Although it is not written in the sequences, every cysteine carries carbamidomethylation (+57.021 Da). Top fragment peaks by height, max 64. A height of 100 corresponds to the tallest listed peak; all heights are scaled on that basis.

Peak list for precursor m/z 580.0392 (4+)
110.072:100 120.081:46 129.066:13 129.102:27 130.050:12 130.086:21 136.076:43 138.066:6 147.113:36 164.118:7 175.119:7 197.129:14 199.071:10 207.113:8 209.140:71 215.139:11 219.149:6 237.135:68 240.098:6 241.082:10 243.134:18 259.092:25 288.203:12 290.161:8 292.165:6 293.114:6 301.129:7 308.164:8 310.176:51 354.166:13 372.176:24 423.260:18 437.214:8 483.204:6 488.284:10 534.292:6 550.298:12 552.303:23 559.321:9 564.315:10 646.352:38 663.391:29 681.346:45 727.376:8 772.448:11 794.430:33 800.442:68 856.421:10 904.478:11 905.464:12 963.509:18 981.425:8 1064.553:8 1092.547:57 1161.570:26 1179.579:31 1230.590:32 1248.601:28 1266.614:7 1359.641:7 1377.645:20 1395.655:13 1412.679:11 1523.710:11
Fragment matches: y1 = 147.113 | y2 = 310.176 | y3 = 423.260 | y4 = 552.303 | y5 = 681.346 | y6 = 794.430 | b2 = 237.135 | b4 = 437.214 | b5 = 550.298 | b7 = 800.442 | b8 = 963.509 | b9 = 1092.547 | b10 = 1179.579 | b11 = 1266.614 | b12 = 1395.655 | b13 = 1523.710 | y1-H2O = 129.102 | y1-NH3 = 130.086 | y2-H2O = 292.165 | y4-H2O = 534.292 | y7-H2O = 904.478 | y7-NH3 = 905.464 | b3-H2O = 290.161 | b10-H2O = 1161.570 | b11-H2O = 1248.601 | b12-H2O = 1377.645 | a2 = 209.140 | a7 = 772.448 | a9 = 1064.553 | int. EL-CO = 215.139 | int. EE-H2O = 241.082 | int. EL = 243.134 | int. EE = 259.092 | int. YE = 293.114 | int. HY = 301.129 | int. LEE-H2O = 354.166 | int. LEE = 372.176 | immonium H = 110.072 | immonium Y = 136.076
Sequences that fit:
* HVAELLHYESSEQLEELYK (99%)
Mods: none
Chemical formula: C104H157N25O35
Monoisotopic mass: 2316.1274 Da
Error: +0.1 ppm
Matched intensity: 75%
Bond coverage: 15 of 18
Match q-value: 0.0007
Precursor neutral mass: 2316.128 Da

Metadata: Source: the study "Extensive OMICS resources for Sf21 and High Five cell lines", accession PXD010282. Species in the dataset: Spodoptera frugiperda and Trichoplusia ni. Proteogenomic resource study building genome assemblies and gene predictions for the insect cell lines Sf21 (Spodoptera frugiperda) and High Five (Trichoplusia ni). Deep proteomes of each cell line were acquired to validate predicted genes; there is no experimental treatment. Sample details: strain: Sf21; material: cells; extract: tryptic peptides, high pH reversed-phase prefractionated; method: MaxQuant Andromeda peak list, HCD FTMS. Proteins were digested with trypsin. Note that fragments of known charge are reported as if singly charged.